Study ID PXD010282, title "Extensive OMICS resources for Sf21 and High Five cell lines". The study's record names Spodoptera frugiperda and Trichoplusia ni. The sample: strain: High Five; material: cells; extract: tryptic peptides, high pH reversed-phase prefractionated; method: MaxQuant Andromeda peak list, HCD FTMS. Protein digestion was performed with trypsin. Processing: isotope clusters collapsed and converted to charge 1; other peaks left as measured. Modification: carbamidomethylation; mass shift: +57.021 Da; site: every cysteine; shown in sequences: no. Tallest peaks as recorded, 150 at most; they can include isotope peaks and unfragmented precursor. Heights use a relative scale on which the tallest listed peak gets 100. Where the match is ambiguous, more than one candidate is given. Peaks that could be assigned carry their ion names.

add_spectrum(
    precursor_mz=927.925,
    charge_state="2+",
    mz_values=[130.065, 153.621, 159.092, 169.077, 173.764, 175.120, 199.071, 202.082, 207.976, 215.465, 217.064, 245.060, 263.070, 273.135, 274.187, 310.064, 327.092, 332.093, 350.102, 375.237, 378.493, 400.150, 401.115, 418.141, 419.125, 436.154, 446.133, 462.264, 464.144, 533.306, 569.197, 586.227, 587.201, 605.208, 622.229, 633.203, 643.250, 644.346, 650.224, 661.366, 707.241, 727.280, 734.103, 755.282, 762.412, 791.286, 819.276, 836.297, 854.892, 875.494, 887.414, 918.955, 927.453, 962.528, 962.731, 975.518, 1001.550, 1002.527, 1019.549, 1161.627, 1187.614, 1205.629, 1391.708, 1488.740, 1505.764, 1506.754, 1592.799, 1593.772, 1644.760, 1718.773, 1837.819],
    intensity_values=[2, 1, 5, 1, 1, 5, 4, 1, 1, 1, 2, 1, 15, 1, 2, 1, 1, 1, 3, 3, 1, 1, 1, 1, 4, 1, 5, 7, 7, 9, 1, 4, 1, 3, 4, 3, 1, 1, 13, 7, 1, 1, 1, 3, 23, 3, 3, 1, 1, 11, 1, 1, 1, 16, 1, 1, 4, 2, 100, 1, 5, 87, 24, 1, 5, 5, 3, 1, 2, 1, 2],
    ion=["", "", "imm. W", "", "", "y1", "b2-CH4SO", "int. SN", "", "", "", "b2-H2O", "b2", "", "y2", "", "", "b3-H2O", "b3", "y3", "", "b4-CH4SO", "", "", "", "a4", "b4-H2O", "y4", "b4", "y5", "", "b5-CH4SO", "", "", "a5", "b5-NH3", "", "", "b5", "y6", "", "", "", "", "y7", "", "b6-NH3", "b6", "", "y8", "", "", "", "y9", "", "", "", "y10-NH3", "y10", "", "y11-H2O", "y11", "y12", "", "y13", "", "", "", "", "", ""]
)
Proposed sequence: M[+15.9949]DSNWWGSITQASTVR
Match probability: 99%
Runners-up: none found
Modified residues: oxidation on M1
Molecular formula: C79H119N23O27S
Monoisotopic mass: 1853.8366 Da
Explained intensity: 87%
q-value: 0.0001